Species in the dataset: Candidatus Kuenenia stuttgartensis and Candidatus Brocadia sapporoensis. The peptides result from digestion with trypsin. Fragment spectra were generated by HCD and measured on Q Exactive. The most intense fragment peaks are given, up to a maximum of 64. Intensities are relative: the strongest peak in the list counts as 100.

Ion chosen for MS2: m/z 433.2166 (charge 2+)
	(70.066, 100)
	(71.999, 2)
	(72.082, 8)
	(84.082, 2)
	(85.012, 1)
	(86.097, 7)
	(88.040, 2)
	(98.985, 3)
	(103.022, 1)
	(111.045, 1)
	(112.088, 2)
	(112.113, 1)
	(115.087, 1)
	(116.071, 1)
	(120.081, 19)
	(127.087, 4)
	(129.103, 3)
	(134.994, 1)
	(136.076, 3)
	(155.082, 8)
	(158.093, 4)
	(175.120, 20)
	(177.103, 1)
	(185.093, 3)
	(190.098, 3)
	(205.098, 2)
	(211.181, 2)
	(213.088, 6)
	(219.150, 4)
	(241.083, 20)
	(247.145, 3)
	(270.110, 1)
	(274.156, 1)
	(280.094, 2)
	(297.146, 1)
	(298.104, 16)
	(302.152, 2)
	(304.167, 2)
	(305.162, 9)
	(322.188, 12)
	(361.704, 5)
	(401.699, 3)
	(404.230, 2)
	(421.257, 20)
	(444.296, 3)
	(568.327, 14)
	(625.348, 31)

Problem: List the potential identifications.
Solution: [Formyl]-DPGFVFR
Confidence: 0.85

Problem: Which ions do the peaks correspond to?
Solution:
70.066	immonium P
72.082	immonium V
88.040	immonium D
112.088	immonium R-NH3
120.081	immonium F
127.087	int. PG-CO
155.082	int. PG
158.093	y1-NH3
175.120	y1
177.103	int. GF-CO
205.098	int. GF
213.088	a2
219.150	int. FV-CO
241.083	b2
247.145	int. FV
270.110	a3
280.094	b3-H2O
298.104	b3
302.152	int. PGF
304.167	int. GFV
305.162	y2-NH3
322.188	y2
361.704	y6++
404.230	y3-NH3
421.257	y3
568.327	y4
625.348	y5